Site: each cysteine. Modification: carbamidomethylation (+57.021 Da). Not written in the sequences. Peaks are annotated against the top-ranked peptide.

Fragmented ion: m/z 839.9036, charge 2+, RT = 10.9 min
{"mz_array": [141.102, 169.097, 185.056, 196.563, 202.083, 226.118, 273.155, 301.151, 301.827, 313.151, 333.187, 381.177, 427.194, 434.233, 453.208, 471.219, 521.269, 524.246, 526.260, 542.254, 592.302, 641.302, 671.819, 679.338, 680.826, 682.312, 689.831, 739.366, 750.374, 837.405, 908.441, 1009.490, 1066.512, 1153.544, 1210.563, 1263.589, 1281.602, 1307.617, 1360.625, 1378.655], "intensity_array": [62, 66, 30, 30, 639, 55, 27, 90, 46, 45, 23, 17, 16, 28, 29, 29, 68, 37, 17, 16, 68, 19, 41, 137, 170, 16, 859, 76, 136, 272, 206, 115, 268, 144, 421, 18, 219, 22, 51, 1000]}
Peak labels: 333.187 = y3 +SRA; 434.233 = y4 +T; 521.269 = y5 +S; 592.302 = y6 +A; 679.338 = y7 +S; 750.374 = y8 +A; 837.405 = y9 +S; 908.441 = y10 +A; 1009.490 = y11 +T; 1066.512 = y12 +G; 1153.544 = y13 +S; 1210.563 = y14 +G; 1281.602 = y15 +A; 641.302 = y15 2+; 1378.655 = y16 +P; 689.831 = y16 2+; 739.366 = y17 2+ +V; 202.083 = b2 +SN; 301.151 = b3 +V; 526.260 = b6 +PAG; 1263.589 = y15-H2O; 680.826 = y16-H2O 2+; 185.056 = b2-NH3; 381.177 = b4-NH3; 273.155 = a3; 141.102 = internal-PA-CO; 169.097 = internal-PA; 226.118 = internal-PAG; 313.151 = internal-PAGS; 471.219 = internal-PAGSGT
Top candidate: SNVPAGSGTASASASTSRA
Conf.: very high, 99%
Modifications: none; Error: +0.5 ppm; Intensity explained: 95%; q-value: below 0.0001; From protein: choline-phosphate cytidylyltransferase (SMACR_06307, A0A8S8ZWH1); Neutral mass: 1677.793 Da

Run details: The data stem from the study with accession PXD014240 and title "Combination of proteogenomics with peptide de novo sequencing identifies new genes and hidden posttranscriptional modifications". Sample species: Sordaria macrospora. Sample details: strain: R19027 (wild type); genotype: wild type; genome: PRJNA391581; material: mycelium; time: 7 days; medium: BMM liquid medium; method: trypsin digestion, pH 8. Enzymatic digestion was performed using trypsin.